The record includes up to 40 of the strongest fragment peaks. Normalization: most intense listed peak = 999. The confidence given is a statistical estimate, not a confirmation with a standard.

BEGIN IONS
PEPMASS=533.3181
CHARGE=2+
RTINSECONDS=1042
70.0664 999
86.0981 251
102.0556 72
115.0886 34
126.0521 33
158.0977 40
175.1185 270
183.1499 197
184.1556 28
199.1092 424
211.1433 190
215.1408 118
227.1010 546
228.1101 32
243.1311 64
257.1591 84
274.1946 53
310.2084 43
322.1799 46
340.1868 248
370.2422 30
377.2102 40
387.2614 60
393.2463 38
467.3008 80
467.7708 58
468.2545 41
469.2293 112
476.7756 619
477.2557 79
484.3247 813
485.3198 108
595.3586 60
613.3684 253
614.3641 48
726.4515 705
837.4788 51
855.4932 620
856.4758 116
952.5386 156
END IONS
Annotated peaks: y1 +R (175.12) | y4 +PIV (484.32) | y5 +E (613.37) | y6 +L (726.45) | y7 +E (855.49) | y8 +P (952.54) | y8^2 (476.78) | b2 +LP (211.14) | b3 +E (340.19) | y2-17 (257.16) | y3-17 (370.24) | y4-17 (467.30) | y5-18 (595.36) | y7-18 (837.48) | y8-18^2 (467.77) | b3-18 (322.18) | a2 (183.15) | PE-28 internal (199.11) | EL-28 internal (215.14) | PE internal (227.10) | EL internal (243.13) | PIV internal (310.21) | PELE internal (469.23) | Imm-P (70.07) | Imm-L/I (86.10) | Imm-E (102.06) | a2 iso1 (184.16) | y4 iso1 (485.32) | y5 iso1 (614.36)
Peptide call: LPELEPIVR
Estimated probability: 99%
Precursor mass error: -1.3 ppm
Explained intensity: 93%
Cleavages seen: 6 of 8
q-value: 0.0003
Protein: RNA-binding protein 25 (LOC100577453, A0A7M7MKU6)
Location: 71-79
Measured neutral mass: 1064.622 Da
Residues whose order the peaks leave open: P6-V8

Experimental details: Organism of origin: Apis mellifera. Digested with trypsin.